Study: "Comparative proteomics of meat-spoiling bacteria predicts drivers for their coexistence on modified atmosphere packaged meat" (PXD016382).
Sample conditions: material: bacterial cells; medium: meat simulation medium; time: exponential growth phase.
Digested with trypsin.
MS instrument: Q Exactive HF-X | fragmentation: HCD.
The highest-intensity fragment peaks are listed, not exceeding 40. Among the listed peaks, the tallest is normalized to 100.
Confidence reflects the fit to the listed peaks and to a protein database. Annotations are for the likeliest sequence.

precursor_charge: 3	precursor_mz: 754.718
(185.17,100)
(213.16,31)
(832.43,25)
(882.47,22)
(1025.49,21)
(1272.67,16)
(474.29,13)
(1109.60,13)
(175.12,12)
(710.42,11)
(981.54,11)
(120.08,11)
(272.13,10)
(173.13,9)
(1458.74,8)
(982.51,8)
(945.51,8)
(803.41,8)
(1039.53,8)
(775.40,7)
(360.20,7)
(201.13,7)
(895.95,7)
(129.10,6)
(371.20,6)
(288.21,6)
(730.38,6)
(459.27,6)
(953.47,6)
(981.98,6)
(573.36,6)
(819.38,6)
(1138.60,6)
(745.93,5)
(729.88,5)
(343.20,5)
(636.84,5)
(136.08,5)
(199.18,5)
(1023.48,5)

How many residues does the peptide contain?
Length: 19 residues.

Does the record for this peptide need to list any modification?
Yes, record deamidation on N5.

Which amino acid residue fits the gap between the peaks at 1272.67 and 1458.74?
gap=186.07; residue=tryptophan (W); residue mass=186.08

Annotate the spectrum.
y1 175.12
y2 288.21
y3 474.29
y4 573.36
y5 710.42
y7 882.47
y8 981.54
y9 1109.60
y10 1272.67
y10^2 636.84
y11 1458.74
y11^2 729.88
y12^2 803.41
y14^2 895.95
y15^2 953.47
y16^2 981.98
y17^2 1025.49
b2 213.16
a2 185.17
internal IS-28 173.13
internal IS 201.13
internal VGD 272.13
Imm-F 120.08
Imm-Y 136.08
y11^2+i 730.38

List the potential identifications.
1. VISGN[Deamidated]GQFWYQVGDHVWIR 99%